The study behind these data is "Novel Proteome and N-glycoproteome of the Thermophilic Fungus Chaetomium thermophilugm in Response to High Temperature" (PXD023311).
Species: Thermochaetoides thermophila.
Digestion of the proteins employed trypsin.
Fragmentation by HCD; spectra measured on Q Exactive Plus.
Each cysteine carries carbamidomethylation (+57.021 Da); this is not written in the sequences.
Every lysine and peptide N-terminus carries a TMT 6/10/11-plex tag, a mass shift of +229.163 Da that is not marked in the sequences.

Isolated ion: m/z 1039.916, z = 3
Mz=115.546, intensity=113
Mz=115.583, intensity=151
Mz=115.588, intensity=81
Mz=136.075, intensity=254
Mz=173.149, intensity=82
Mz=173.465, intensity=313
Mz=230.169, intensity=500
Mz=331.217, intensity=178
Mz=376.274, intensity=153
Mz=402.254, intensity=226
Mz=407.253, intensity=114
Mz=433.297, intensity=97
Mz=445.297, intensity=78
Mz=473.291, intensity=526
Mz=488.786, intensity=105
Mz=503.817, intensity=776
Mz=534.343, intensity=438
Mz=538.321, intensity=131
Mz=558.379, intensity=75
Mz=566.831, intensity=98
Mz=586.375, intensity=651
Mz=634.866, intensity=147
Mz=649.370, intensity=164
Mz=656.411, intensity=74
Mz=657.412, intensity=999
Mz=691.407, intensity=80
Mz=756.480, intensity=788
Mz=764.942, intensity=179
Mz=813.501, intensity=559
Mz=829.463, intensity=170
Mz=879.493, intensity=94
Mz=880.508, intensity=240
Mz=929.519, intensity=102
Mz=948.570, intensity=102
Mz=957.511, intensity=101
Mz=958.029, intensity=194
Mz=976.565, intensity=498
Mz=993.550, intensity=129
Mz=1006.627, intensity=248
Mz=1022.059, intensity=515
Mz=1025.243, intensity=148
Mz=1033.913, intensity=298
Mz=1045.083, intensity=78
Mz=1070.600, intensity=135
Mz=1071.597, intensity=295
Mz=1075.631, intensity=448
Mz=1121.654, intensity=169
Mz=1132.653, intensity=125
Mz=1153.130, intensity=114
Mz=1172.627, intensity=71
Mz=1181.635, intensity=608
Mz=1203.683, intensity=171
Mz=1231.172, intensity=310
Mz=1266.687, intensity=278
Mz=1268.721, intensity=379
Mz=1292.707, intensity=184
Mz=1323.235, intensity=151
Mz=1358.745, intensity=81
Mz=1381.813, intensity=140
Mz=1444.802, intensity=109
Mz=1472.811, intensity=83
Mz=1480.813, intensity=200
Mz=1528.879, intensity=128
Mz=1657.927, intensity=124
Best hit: TAALAVGYVGAGTVEFIFDKDTGK
Match probability: 99%
Modified residues: only the fixed ones
Intensity explained: 84%
Cleavages seen: 22 of 23
Taxon: Chaetomium thermophilum
Observed mass: 3116.726 Da
Order taken from the database: T13-V14
Peak annotations:
imm(Y): 136.075
cleaved tag: 230.169
b1: 331.217
y1: 376.274
b2: 402.254
y2: 433.297
a3: 445.297
b3: 473.291
y5 2+: 503.817
y3: 534.343
a4: 558.379
b4: 586.375
y7 2+: 634.866
y4: 649.370
b5: 657.412
y8 2+: 691.407
b6: 756.480
y9 2+: 764.942
b7: 813.501
y10 2+: 829.463
y12 2+: 929.519
a8: 948.570
y13 2+: 958.029
b8: 976.565
y14 2+: 993.550
y5: 1006.627
y15 2+: 1022.059
precursor-H2O 3+: 1033.913
y16 2+: 1071.597
b9: 1075.631
y6: 1121.654
b10: 1132.653
y17 2+: 1153.130
y18-H2O 2+: 1172.627
y18 2+: 1181.635
b11: 1203.683
y19 2+: 1231.172
y20 2+: 1266.687
y7: 1268.721
b21 2+: 1292.707
y21 2+: 1323.235
y22 2+: 1358.745
y8: 1381.813
y9: 1528.879
y10: 1657.927